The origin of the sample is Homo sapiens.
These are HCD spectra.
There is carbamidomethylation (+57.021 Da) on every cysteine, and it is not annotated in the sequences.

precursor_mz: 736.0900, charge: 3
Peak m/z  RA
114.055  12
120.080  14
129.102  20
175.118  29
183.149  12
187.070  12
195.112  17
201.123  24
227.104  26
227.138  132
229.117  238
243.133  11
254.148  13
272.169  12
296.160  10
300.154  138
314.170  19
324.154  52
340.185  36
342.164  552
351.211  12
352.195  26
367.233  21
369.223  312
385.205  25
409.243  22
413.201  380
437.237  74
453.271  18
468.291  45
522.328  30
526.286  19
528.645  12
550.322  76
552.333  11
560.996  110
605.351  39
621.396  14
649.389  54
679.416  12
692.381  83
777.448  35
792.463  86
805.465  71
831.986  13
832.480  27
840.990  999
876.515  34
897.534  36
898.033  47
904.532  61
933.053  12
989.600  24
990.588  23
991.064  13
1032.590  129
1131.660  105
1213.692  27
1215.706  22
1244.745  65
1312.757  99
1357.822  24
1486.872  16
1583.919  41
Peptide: [+42.0106]-ALDALPPELLVQVLSHVPPR
Estimated confidence: 99%
Molecular formula: C102H168N26O28; Error: -1.8 ppm; Species: Homo sapiens; Neutral mass: 2205.248 Da
What each peak is: 114.055 is b1+, 175.118 is y1+, 187.070 is internal DA, 195.112 is internal PP, 201.123 is internal LS, 227.104 is internal PE, 227.138 is b2+, 229.117 is internal LD, 243.133 is internal EL, 272.169 is y2+, 300.154 is internal LDA, 314.170 is a3+, 324.154 is b3-H2O+, 340.185 is internal PEL, 342.164 is b3+, 351.211 is y3-H2O+, 352.195 is y3-NH3+, 369.223 is y3+, 385.205 is a4+, 413.201 is b4+, 437.237 is internal LPPE, 453.271 is internal PELL, 468.291 is y4+, 526.286 is b5+, 550.322 is internal PPELL, 552.333 is internal PELLV, 605.351 is y5+, 649.389 is internal PPELLV, 679.416 is y12++, 692.381 is y6+, 792.463 is y14++, 805.465 is y7+, 831.986 is y15-H2O++, 832.480 is y15-NH3++, 840.990 is y15++, 897.534 is y16++, 898.033 is y16++ iso1, 904.532 is y8+, 933.053 is y17++, 1032.590 is y9+, 1131.660 is y10+, 1244.745 is y11+, 1357.822 is y12+, 1486.872 is y13+, 1583.919 is y14+